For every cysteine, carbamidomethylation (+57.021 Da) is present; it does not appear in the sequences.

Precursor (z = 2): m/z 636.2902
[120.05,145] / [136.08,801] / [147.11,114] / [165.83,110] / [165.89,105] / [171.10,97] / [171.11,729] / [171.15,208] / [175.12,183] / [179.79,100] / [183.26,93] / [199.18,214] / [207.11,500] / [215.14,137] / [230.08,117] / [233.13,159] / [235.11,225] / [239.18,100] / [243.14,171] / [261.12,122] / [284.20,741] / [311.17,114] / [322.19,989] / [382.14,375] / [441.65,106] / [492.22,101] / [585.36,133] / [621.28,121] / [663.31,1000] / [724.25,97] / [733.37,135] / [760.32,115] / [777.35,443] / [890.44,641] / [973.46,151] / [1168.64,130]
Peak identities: 663.31 [y5], 322.19 [y2], 136.08 [imm. Y], 890.44 [y7], 207.11 [a2], 777.35 [y6], 382.14 [b3], 235.11 [b2], 175.12 [y1], 760.32 [y6-NH3]
Assignment: AYM[Oxidation]LNPEDFR [99%]
Calculated monoisotopic mass: 1270.5652 Da
Precursor mass error: +0.5 ppm
Bond coverage: 6 of 9
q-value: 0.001
Protein: YfhH family protein (PV946_19865, A0AAP3YHR2)

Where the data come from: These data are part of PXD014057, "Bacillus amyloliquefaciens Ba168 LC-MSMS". organism=Bacillus amyloliquefaciens. Conditions of this sample: strain: Ba168 (CGMCC 6462); material: culture supernatant proteins; medium: inorganic nitrogen medium (glucose, ammonium sulfate); time: 72 h; extract: ammonium sulfate precipitate, tryptic digest. The digestion used trypsin. MS used: Q Exactive.